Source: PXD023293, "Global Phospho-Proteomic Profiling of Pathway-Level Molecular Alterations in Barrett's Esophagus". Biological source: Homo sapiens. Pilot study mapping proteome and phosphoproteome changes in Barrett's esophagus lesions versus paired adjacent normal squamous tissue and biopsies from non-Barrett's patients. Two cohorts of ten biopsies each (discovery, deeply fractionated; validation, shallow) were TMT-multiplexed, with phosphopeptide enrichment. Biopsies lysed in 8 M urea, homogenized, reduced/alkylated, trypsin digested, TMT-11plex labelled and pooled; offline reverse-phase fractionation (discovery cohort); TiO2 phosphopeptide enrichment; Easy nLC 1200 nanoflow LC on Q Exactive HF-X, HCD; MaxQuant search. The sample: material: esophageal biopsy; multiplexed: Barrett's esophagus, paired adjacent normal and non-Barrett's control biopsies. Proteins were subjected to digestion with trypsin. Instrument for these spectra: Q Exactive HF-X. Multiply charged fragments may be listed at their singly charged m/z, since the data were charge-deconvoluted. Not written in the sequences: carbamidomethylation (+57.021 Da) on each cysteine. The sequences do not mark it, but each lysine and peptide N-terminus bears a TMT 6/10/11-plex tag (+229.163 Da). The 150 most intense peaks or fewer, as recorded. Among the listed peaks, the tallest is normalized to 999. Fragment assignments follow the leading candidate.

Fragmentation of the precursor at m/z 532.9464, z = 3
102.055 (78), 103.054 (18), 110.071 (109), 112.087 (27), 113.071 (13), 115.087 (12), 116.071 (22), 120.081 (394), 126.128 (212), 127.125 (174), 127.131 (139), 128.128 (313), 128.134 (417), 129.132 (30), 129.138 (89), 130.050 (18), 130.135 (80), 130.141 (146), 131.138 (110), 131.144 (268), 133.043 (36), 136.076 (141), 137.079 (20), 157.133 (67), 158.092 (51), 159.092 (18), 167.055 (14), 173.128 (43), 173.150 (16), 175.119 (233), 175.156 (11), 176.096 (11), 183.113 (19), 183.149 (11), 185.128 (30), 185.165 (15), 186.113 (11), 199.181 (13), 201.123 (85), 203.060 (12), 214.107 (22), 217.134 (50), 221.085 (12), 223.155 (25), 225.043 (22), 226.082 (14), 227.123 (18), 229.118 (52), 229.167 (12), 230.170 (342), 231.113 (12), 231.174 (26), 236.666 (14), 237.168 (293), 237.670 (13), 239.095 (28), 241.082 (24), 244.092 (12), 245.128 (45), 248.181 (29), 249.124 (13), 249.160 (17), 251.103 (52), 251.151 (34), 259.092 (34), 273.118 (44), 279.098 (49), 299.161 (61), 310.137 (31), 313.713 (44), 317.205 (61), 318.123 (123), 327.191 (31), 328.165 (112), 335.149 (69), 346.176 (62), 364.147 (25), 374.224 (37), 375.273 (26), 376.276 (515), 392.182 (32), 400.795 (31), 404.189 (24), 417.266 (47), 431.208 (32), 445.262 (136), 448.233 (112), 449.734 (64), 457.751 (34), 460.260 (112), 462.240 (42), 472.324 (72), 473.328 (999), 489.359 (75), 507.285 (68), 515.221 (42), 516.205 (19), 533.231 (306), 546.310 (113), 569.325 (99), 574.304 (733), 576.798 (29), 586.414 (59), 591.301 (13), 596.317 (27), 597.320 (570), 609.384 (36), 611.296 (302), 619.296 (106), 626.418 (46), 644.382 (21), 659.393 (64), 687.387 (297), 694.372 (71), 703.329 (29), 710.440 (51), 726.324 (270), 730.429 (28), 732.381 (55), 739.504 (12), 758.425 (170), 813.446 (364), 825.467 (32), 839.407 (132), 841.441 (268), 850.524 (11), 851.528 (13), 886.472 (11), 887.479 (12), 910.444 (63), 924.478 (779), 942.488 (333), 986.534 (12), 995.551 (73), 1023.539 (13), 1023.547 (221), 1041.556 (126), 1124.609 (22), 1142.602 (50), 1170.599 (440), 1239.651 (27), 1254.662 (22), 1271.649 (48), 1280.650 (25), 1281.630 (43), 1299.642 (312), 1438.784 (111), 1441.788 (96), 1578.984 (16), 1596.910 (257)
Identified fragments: 175.119 y1 +R, 335.149 y2 +C, 448.233 y3 +L, 611.296 y4 +Y, 726.324 y5 +D, 839.407 y6 +L, 910.444 y7 +A, 317.205 b1 +S, 374.224 b2 +G, 445.262 b3 +A, 574.304 b4 +E, 687.387 b5 +L, 758.425 b6 +A, 986.534 b8 +LD, 158.092 y1-NH3, 318.123 y2-NH3, 431.208 y3-NH3, 417.266 a3, 546.310 a4, 659.393 a5, 730.429 a6, 392.182 int. LDY, 102.055 imm E, 112.087 imm R-NH3, 133.043 imm C(cam), 136.076 imm Y, 230.170 tag ion, 126.128 reporter, 127.125 reporter, 127.131 reporter, 128.128 reporter, 128.134 reporter, 129.132 reporter, 129.138 reporter, 130.135 reporter, 130.141 reporter, 131.138 reporter, 131.144 reporter, 137.079 imm Y iso1, 231.174 tag ion iso1
Interpretation: SGAELALDYLCR
P(correct): 99%
Modified residues: only the fixed ones
Elemental formula: C66[13C]4H114N17[15N]O22S
Error: -0.4 ppm
Intensity explained: 37%
Source protein: Protein cholesin (CHLSN, Q9BRJ6)
Position in protein: 97-108
Organism: Homo sapiens
Measured neutral mass: 1595.817 Da
Residues the ladder does not order: none